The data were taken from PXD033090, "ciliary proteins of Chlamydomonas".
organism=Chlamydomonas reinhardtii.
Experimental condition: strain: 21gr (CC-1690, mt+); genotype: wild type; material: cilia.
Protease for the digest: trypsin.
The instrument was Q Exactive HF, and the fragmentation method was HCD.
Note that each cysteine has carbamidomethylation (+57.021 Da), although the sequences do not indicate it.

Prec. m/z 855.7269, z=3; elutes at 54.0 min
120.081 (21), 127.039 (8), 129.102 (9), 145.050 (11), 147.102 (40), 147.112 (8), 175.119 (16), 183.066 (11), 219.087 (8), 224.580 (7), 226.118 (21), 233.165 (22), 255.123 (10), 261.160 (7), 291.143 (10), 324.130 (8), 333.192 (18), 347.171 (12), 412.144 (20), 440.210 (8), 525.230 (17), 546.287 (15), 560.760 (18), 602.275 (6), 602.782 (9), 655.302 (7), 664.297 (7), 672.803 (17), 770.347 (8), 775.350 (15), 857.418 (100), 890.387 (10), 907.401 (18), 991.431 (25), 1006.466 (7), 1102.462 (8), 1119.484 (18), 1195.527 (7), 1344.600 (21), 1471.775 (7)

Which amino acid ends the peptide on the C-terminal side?
R, that is, arginine.

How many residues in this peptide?
The peptide is 22 residues long.

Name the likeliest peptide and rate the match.
FLGEHADHVNTPQQTDNDELER
Conf.: almost certain, 99%

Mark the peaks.
immonium F at 120.08, y1 at 175.12, int(PQ) at 226.12, a2 at 233.17, b2 at 261.16, int(GEH) at 324.13, y4 at 546.29, b10++ at 560.76, b11-H2O++ at 602.28, b11-H2O++ isotope at 602.78, y11-NH3++ at 664.30, y11++ at 672.80, b7 at 770.35, y6 at 775.35, y7 at 890.39, b8 at 907.40, y8 at 991.43, b9 at 1006.47, y9-NH3 at 1102.46, y9 at 1119.48, y11 at 1344.60

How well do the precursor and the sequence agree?
That is an error of +2.4 ppm, since the calculated m/z is 855.7249.

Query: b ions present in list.
b2, b7, b8, b9 and b10.